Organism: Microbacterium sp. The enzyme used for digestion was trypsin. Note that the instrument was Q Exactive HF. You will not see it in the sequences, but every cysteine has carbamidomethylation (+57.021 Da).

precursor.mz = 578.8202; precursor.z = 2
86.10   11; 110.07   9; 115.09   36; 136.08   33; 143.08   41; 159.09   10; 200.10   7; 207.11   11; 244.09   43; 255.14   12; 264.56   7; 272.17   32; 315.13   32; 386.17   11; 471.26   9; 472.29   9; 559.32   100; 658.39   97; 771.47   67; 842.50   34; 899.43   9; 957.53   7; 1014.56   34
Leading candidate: AAGDALVSTVPR (99%)
Mods: none
Molecular formula: C49H85N15O17
Calculated monoisotopic mass: 1155.6248 Da
Error: +0.9 ppm
Matched intensity: 87%
Bonds covered: 8 of 11
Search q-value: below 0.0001
Precursor neutral mass: 1155.626 Da
Annotation:
86.10   11 [imm(L/I)]; 110.07   9 [none]; 115.09   36 [a(2)]; 136.08   33 [none]; 143.08   41 [b(2)]; 159.09   10 [none]; 200.10   7 [b(3)]; 207.11   11 [none]; 244.09   43 [AGD internal]; 255.14   12 [y(2)-NH3]; 264.56   7 [none]; 272.17   32 [y(2)]; 315.13   32 [b(4)]; 386.17   11 [b(5)]; 471.26   9 [none]; 472.29   9 [y(4)]; 559.32   100 [y(5)]; 658.39   97 [y(6)]; 771.47   67 [y(7)]; 842.50   34 [y(8)]; 899.43   9 [none]; 957.53   7 [y(9)]; 1014.56   34 [y(10)]